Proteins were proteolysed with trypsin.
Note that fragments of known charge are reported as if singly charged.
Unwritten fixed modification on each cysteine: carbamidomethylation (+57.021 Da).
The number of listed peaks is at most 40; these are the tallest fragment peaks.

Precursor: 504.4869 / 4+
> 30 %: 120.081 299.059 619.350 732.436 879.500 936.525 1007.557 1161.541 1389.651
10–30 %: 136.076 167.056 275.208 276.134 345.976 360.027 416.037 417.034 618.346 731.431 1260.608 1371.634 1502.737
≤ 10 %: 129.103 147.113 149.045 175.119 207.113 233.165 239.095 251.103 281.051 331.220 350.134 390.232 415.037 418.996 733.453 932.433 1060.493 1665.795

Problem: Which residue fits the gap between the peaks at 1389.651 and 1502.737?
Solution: The interval measures 113.086 and matches leucine or isoleucine (L/I), residue mass 113.084.

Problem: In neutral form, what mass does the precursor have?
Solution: Applying (m/z − 1.00728) × 4 yields 2013.918 Da.

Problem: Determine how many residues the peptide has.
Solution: 16 amino acid residues.

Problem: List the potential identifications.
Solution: FSDYIEVTQAHDYDRR (very high)

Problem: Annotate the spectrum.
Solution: 120.081 immonium F | 136.076 immonium Y | 175.119 y1 | 207.113 a2 | 331.220 y2 | 350.134 b3 | 932.433 y7 | 1060.493 y8 | 1161.541 y9 | 1260.608 y10 | 1371.634 y11-H2O | 1389.651 y11 | 1502.737 y12 | 1665.795 y13

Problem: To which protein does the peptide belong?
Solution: Phosphatase and actin regulator 4B isoform X1 (LOC118267153, A0A9R0D1N1, Spodoptera frugiperda), residues 559 to 574 (other genes whose proteins hold it: 2).